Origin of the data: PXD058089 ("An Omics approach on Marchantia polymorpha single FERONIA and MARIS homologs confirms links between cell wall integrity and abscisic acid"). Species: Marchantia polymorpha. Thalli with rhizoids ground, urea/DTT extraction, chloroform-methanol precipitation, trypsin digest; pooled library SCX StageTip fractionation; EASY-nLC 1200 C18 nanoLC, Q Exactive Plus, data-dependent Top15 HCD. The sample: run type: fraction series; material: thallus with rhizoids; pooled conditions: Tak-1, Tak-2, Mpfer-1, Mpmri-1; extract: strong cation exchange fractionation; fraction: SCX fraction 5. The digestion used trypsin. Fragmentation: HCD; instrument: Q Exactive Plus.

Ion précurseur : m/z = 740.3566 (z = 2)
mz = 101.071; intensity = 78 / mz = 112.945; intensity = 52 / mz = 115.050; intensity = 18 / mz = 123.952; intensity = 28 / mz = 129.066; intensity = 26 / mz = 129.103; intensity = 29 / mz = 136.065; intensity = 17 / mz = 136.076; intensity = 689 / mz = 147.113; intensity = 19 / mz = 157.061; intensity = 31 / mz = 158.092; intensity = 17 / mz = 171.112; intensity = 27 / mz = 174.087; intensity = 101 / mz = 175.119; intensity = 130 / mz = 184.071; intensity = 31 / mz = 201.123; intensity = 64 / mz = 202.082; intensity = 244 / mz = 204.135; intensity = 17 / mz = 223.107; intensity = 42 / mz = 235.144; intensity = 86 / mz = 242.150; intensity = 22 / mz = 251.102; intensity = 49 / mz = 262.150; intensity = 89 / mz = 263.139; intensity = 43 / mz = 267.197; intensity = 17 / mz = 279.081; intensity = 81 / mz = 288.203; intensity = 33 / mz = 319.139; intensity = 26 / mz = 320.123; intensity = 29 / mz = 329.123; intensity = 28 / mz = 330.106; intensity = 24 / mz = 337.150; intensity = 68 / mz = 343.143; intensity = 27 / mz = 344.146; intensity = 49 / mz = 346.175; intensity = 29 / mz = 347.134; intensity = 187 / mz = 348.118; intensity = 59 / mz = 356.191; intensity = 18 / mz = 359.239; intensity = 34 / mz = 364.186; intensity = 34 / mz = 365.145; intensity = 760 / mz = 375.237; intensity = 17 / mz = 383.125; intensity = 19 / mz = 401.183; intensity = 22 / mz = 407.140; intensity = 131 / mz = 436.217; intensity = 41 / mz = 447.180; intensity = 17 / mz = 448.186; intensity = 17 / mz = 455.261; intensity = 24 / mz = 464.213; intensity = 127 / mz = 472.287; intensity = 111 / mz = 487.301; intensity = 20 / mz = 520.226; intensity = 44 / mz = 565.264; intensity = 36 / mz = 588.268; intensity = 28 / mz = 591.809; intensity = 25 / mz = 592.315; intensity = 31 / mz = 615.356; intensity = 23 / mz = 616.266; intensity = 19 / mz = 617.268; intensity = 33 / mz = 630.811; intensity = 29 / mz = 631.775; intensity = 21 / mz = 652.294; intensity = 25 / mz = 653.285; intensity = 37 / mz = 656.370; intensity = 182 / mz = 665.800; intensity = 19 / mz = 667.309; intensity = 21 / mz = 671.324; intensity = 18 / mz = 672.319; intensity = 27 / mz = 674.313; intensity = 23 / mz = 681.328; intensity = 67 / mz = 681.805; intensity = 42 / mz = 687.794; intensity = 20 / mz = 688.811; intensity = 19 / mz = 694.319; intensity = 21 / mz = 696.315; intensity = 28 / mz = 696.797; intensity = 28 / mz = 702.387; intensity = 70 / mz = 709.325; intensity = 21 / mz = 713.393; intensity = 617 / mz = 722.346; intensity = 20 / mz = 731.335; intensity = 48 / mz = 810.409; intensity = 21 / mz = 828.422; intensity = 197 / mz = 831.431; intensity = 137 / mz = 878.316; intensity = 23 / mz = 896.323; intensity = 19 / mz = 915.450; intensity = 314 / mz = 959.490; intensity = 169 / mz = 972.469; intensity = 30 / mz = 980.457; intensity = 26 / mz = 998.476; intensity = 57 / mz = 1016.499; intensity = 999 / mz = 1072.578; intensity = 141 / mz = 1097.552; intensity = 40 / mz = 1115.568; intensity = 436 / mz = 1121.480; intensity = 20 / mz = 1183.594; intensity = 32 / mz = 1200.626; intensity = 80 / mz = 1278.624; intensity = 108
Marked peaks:
136.08	imm Y
158.09	y1-NH3
174.09	a2
175.12	y1
184.07	b2-H2O
201.12	internal-VT
202.08	b2
223.11	internal-SY-CO
235.14	internal-YV-CO
251.10	internal-SY
262.15	y2
263.14	internal-YV
337.15	a3
346.18	internal-YVT-H2O
347.13	b3-H2O
348.12	b3-NH3
364.19	internal-YVT
365.15	b3
375.24	y3
436.22	a4
455.26	y4-NH3
464.21	b4
472.29	y4
565.26	b5
630.81	y12-H2O²⁺
652.29	b6
656.37	y6
713.39	y7
810.41	y8-H2O
828.42	y8
915.45	y9
1016.50	y10
1097.55	y11-H2O
1115.57	y11
1278.62	y12
Interpretation: NSYVTSDGPSPISR
Probability: 0.99
Not ruled out: -
PTMs: none | Molecular formula: C62H98N18O24 | Precursor error: -1.0 ppm | Bonds covered: 11 of 13 | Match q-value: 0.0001 | Neutral mass: 1478.699 Da | Order not fixed by the main ion series: N1-S2, P9-S10